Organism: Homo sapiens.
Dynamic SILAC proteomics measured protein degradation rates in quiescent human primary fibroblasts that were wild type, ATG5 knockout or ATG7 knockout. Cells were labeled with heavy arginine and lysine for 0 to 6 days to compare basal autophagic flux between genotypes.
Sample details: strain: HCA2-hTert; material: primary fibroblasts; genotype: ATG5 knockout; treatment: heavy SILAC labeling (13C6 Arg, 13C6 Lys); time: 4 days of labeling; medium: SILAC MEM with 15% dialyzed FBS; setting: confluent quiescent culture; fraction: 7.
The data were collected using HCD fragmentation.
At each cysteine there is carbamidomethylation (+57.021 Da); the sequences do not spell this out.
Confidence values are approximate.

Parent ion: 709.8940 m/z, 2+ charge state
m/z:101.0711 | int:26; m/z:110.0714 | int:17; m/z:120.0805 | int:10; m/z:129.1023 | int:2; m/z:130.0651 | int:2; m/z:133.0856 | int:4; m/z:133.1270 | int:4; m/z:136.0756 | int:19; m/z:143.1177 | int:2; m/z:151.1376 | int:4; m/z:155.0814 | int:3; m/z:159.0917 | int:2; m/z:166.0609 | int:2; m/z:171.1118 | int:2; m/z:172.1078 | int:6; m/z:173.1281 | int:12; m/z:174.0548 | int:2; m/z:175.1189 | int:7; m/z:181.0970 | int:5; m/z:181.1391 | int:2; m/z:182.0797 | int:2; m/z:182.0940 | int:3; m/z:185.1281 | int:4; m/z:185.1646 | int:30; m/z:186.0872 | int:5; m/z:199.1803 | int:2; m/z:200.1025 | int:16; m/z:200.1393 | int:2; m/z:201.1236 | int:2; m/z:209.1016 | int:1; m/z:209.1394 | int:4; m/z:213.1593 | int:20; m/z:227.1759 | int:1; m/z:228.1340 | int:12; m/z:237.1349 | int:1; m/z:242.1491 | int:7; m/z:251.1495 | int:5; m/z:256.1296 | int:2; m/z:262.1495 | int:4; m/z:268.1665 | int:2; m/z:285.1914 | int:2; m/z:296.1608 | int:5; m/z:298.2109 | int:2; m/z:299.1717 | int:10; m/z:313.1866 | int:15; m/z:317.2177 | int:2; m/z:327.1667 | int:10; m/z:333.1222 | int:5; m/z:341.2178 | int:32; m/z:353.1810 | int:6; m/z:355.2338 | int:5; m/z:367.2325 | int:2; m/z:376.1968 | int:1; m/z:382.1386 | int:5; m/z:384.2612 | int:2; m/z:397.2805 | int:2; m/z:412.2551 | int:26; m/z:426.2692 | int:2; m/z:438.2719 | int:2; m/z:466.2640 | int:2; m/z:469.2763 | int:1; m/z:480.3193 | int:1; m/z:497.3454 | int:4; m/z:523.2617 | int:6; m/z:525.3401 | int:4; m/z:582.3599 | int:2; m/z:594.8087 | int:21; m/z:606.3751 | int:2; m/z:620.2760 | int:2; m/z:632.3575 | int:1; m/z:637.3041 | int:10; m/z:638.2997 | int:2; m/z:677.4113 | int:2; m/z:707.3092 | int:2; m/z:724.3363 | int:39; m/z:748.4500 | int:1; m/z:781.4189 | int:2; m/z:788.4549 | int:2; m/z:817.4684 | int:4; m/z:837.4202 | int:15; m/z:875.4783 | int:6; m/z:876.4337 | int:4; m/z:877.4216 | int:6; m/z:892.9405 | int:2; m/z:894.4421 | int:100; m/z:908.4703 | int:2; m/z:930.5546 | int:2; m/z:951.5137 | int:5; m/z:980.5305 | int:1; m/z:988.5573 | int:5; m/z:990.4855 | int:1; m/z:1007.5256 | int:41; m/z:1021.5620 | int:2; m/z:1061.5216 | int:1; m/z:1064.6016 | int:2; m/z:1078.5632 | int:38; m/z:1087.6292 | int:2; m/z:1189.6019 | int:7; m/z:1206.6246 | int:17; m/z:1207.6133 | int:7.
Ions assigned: Q immonium at 101.0711; F immonium at 120.0805; int LG-CO at 143.1177; int LG at 171.1118; int QA-CO at 172.1078; int LS-CO at 173.1281; y1 at 175.1189; int AL at 185.1281; a2 at 185.1646; int QA at 200.1025; int VQ-CO at 200.1393; int LS at 201.1236; b2 at 213.1593; int VQ at 228.1340; int ALG at 242.1491; y2 at 262.1495; int VQA at 299.1717; int QAL at 313.1866; b3 at 341.2178; int ALGL at 355.2338; y3 at 376.1968; a4 at 384.2612; b4 at 412.2551; a5 at 497.3454; y4 at 523.2617; b5 at 525.3401; b6 at 582.3599; y11-H2O++ at 594.8087; y5-NH3 at 620.2760; y5 at 637.3041; y6-NH3 at 707.3092; y6 at 724.3363; y7 at 837.4202; y8-H2O at 876.4337; y8-NH3 at 877.4216; y8 at 894.4421; y9 at 1007.5256; y10 at 1078.5632; y11-NH3 at 1189.6019; y11 at 1206.6246
Likeliest peptide: LVQALGLSNFNSR
Confidence: 99%
Mods: none; Error: +4.0 ppm; Matched intensity: 74%; Bond coverage: 11 of 12; Species: Homo sapiens; Order not shown by the fragments: L1-V2